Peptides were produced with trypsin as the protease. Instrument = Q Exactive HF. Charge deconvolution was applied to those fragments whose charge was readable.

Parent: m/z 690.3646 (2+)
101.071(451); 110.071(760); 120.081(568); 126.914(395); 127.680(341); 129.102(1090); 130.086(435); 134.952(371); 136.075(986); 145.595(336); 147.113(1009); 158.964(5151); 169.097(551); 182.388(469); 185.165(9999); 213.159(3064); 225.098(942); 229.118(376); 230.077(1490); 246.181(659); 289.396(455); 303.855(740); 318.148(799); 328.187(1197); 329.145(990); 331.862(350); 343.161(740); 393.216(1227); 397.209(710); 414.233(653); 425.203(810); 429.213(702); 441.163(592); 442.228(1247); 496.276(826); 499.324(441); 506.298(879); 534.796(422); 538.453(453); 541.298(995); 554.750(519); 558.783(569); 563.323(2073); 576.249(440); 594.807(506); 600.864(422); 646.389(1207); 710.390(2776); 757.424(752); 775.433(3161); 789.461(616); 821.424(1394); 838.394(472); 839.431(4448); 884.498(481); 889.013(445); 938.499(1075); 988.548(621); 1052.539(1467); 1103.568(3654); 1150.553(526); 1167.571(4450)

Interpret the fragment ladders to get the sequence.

Precursor neutral mass is 1378.715 Da (m/z 690.3646, charge state 2+).

For the y series, read from the C-terminus and start from water plus a proton (19.018):
y1 147.113: +128.095 = K
y2 246.181: +99.068 = V
y3 393.216: +147.035 = M(+15.99)
y4 506.298: +113.082 = L/I
y5 563.323: +57.025 = G
y6 710.390: +147.067 = F
y7 839.431: +129.041 = E
y8 938.499: +99.068 = V
y9 1052.539: +114.040 = N
y10 1167.571: +115.032 = D
Last y ion to whole peptide (MH+): 212.15 = a gap that could be L/I + V

b fragments, read from the N-terminus, starting with one proton (1.007):
b2 213.159: +212.152 = a gap that could be L/I + V
b3 328.187: +115.028 = D
b4 442.228: +114.041 = N
b5 541.298: +99.070 = V

Reading, N- to C-terminus: [212.152]DNVEFGLM[Oxidation]VK (unresolved stretches are given as masses). Each L may be isoleucine.

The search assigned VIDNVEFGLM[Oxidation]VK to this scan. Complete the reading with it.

Gap 212.152 -> VI (212.152)
Total: 1378.717 Da calculated, 1378.715 Da from the precursor.

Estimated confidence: near certain, 99%
Annotation:
  147.113 y1
  246.181 y2
  393.216 y3
  506.298 y4
  563.323 y5
  710.390 y6
  839.431 y7
  938.499 y8
  1052.539 y9
  1167.571 y10
  213.159 b2
  328.187 b3
  442.228 b4
  541.298 b5
  129.102 y1-H2O
  130.086 y1-NH3
  499.324 y5-CH4SO
  646.389 y6-CH4SO
  775.433 y7-CH4SO
  821.424 y7-H2O
  988.548 y9-CH4SO
  1103.568 y10-CH4SO
  1150.553 y10-NH3
  425.203 b4-NH3
  185.165 a2
  414.233 a4
  229.118 internal ID
  230.077 internal DN
  318.148 internal GLM[Oxidation]
  329.145 internal DNV
  343.161 internal IDN
  120.081 F immonium